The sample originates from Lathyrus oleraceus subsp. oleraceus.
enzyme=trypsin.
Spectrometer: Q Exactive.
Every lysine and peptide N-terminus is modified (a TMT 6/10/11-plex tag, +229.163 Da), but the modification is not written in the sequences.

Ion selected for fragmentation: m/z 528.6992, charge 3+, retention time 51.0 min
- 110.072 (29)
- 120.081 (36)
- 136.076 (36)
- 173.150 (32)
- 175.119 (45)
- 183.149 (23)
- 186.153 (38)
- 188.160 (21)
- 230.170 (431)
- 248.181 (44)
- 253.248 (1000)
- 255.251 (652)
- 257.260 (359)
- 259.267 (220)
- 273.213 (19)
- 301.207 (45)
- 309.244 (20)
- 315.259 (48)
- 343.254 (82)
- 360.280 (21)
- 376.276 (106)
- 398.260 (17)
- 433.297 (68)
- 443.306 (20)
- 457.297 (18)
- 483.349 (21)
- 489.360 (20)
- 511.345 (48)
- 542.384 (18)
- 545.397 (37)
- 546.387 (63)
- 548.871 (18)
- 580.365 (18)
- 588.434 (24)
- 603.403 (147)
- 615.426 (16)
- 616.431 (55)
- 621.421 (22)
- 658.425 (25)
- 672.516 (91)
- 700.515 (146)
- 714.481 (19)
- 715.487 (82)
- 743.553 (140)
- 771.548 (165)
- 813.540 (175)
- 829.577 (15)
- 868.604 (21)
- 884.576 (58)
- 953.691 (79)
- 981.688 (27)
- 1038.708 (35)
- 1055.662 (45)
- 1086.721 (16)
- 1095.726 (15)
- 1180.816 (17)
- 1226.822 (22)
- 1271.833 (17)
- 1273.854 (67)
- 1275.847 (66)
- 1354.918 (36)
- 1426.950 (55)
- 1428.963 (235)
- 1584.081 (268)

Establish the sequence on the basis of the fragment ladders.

The precursor, m/z 528.6992 with charge state 3+, has neutral mass 1583.076 Da.

With water plus a proton (19.018) as the starting point, the y ladder from the C-terminus reads:
y1 376.276: +357.258 = K(+229.16)
y2 489.360: +113.084 = L/I
y3 546.387: +57.027 = G
y4 603.403: +57.016 = G
y6 813.540: +210.137 = a mass that would fit L/I + P
y7 884.576: +71.036 = A
MH+ minus the last y ion: 699.51 = a mass that would fit K(+229.16) + L/I, after taking off the terminal +229.16

b ions: N-terminus first, starting mass one proton (1.007):
b1 343.254: +342.247 = L/I with the terminal +229.16
b2 700.515: +357.261 = K(+229.16)
b3 771.548: +71.033 = A
b4 868.604: +97.056 = P
b5 981.688: +113.084 = L/I
b6 1038.708: +57.020 = G
b7 1095.726: +57.018 = G
Gap from the last b ion to MH+ - H2O: 470.35 = a mass that would fit K(+229.16) + L/I

LKAPLGGLK, calculated mass 1583.074 Da, is the peptide that was matched. The ladders do not distinguish L from I.

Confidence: 99%
Fragment annotation:
230.170	intact tag
1584.081	prec
813.540	y6
771.548	b3
603.403	y4
700.515	b2
743.553	a3
376.276	y1
672.516	a2
343.254	b1
953.691	a5
546.387	y3
884.576	y7
315.259	a1
511.345	b6-NH3(2+)
1038.708	b6
981.688	b5
621.421	y8(2+)
868.604	b4
489.360	y2
1095.726	b7